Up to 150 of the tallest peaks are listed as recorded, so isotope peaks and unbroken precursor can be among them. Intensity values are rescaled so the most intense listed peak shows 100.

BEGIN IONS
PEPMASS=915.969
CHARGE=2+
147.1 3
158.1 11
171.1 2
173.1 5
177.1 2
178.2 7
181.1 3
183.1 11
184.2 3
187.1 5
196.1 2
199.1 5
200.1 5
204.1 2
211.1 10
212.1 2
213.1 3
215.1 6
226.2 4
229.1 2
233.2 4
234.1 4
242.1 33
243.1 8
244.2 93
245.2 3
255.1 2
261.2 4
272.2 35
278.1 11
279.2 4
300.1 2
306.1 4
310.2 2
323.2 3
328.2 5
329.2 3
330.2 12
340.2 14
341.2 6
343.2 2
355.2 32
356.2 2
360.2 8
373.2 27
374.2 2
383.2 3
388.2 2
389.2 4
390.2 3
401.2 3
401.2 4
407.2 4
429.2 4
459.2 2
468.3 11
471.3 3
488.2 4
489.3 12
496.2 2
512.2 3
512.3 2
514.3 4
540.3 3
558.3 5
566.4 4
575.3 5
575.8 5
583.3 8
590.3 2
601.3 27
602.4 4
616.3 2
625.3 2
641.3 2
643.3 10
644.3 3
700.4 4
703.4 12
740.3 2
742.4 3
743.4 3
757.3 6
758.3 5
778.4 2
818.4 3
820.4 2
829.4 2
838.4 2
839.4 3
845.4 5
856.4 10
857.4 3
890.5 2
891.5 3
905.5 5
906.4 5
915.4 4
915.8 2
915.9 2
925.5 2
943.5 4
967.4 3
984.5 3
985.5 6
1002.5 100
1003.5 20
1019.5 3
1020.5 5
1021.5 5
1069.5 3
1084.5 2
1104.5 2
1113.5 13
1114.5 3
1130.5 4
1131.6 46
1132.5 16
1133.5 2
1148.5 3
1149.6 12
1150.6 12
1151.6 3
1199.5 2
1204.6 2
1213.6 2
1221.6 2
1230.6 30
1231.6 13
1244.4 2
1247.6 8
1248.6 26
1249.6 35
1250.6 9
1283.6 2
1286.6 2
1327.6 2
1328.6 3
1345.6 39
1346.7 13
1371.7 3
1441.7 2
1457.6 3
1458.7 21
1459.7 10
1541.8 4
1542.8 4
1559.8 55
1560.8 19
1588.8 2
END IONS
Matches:
- LY[Phospho]EN[Deamidated]IN[Deamidated]KSSVLDIIK (prob. 85%)
- LY[Phospho]ENIN[Deamidated]KSSVLDIIK with an M+1 precursor (prob. 5%)
Formula: C79H132N17O30P
Theoretical neutral mass: 1829.9064 Da
Cleavages seen: 8 of 14
Neutral mass: 1829.923 Da
Residues whose order the peaks leave open: L1-E3, I5-N6, K7-S9
Ion assignments, assuming the first:
147.1,y1
373.2,y3
488.2,y4
601.3,y5
700.4,y6
1002.5,y9
1230.6,y11
1345.6,y12
1131.6,b9
1458.7,b12
242.1,y2-H2O
355.2,y3-H2O
471.3,y4-NH3
856.4,y8-H2O
1327.6,y12-H2O
1328.6,y12-NH3
374.2,y3 M+1
602.4,y5 M+1
1003.5,y9 M+1
1132.5,b9 M+1
1231.6,y11 M+1
1346.7,y12 M+1
1459.7,b12 M+1

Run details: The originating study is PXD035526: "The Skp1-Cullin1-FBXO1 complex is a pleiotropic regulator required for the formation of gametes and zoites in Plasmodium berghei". Species sampled: Plasmodium berghei anka. Expect fragment mass errors of up to 0.5 m/z.